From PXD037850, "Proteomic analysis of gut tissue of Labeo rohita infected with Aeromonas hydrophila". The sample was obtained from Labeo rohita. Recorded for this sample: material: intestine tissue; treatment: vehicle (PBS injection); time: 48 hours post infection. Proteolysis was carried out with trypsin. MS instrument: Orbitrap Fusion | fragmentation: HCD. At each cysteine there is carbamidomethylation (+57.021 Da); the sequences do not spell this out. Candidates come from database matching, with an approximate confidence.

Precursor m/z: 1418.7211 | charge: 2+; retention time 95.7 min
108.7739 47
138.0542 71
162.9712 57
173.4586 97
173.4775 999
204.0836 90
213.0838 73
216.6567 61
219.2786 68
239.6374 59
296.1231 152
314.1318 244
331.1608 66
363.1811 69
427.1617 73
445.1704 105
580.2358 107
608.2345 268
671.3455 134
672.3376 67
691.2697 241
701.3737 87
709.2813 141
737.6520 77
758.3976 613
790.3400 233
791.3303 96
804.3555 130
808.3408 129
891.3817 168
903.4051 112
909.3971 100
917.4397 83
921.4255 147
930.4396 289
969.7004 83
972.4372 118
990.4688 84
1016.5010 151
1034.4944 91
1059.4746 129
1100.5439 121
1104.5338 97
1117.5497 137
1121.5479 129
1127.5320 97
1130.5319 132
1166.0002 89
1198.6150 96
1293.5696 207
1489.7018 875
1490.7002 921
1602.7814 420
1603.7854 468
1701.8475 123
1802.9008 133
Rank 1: LLPDTMYTVTVLPVYAEGDGPQLSEK [fairly high, 90%]
Formula: C128H202N28O42S
Precursor mass error: +0.9 ppm
Backbone bonds with an ion: 12 of 25
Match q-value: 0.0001
Stretches of unproven order: L1-M6, Y7-V9, P13-V14, G18-D19, P21-L23, S24-K26
Matched peaks: 1490.7002 = y14 iso1, 1489.7018 = y14, 758.3976 = y7, 1603.7854 = y15 iso1, 1602.7814 = y15, 930.4396 = y9, 608.2345 = internal-PDTMY, 314.1318 = internal-PDT, 1293.5696 = y12, 296.1231 = internal-PDT-H2O, 1016.5010 = b9-H2O, 709.2813 = internal-PDTMYT, 1117.5497 = b10-H2O, 671.3455 = b6, 1802.9008 = y17, 1130.5319 = y11, 1059.4746 = y10, 1701.8475 = y16, 445.1704 = internal-PDTM, 1034.4944 = b9, 701.3737 = y6, 917.4397 = b8-H2O, 363.1811 = y3